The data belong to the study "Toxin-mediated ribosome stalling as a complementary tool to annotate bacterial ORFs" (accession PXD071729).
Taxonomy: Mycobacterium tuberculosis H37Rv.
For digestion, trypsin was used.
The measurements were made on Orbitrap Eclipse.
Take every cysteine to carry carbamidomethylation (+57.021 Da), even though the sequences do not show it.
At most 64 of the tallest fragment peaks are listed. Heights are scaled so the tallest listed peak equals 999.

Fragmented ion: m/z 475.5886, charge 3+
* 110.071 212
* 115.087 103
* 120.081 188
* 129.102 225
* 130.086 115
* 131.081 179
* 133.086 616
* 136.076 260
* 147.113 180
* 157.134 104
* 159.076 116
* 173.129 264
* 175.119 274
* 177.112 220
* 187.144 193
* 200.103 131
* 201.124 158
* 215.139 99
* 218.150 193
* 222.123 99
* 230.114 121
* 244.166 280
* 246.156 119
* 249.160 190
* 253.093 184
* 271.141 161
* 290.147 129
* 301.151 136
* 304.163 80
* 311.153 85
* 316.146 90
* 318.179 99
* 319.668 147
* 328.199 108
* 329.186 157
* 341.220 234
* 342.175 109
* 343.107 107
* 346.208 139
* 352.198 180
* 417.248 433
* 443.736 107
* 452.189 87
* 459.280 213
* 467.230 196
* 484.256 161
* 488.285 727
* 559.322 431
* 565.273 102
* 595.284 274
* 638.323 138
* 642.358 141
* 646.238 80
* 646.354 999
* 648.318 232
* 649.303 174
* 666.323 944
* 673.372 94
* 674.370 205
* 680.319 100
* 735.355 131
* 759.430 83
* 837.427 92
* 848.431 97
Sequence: TLHDQALSAAAQAK (99%)
Modifications: none; Formula: C60H101N19O21; Theoretical neutral mass: 1423.7419 Da; Error: +1.4 ppm; Explained intensity: 61%; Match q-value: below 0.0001; From protein: PspA protein (pspA, P9WHP5); Organism: Mycobacterium tuberculosis; Precursor neutral mass: 1423.744 Da; Residues whose order the peaks leave open: T1-L2
Fragment assignments:
- 147.11: y1
- 218.15: y2
- 346.21: y3
- 417.25: y4
- 488.29: y5
- 559.32: y6
- 646.35: y7
- 759.43: y8
- 215.14: b2
- 352.20: b3
- 467.23: b4
- 595.28: b5
- 666.32: b6
- 129.10: y1-H2O
- 130.09: y1-NH3
- 201.12: y2-NH3
- 328.20: y3-H2O
- 329.19: y3-NH3
- 648.32: b6-H2O
- 649.30: b6-NH3
- 848.43: b8-H2O
- 187.14: a2
- 638.32: a6
- 131.08: int. SA-CO
- 159.08: int. SA
- 200.10: int. QA
- 230.11: int. SAA
- 253.09: int. HD
- 271.14: int. AAQ
- 301.15: int. SAAA
- 342.18: int. AAAQ
- 452.19: int. HDQA
- 110.07: imm(H)